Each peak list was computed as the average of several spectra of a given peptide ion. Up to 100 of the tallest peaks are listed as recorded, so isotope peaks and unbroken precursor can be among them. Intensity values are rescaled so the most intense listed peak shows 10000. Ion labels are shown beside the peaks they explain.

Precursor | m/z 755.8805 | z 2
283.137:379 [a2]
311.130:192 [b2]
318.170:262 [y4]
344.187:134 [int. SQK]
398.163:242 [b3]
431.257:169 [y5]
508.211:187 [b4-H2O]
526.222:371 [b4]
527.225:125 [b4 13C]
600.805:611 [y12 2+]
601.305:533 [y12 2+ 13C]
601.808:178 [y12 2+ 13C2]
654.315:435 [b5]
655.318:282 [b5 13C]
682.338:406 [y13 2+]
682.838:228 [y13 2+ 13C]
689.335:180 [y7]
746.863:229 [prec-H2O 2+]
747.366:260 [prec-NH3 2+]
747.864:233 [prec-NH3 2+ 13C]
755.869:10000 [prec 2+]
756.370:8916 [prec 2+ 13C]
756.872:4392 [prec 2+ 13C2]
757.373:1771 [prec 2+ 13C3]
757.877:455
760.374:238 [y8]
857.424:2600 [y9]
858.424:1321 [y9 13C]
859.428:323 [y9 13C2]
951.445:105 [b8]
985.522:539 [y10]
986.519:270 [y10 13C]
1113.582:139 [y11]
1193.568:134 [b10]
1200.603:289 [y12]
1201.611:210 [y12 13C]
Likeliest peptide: FYSQKPAEEIGGGK
Chance of being right: 0.99
Modifications: none | Molecular formula: C68H103N17O22 | Theoretical neutral mass: 1509.7464 Da | Share of listed intensity explained: 99% | Order not shown by the fragments: G11-K14

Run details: Sample source (organism): Zea mays. Acquired with CID fragmentation.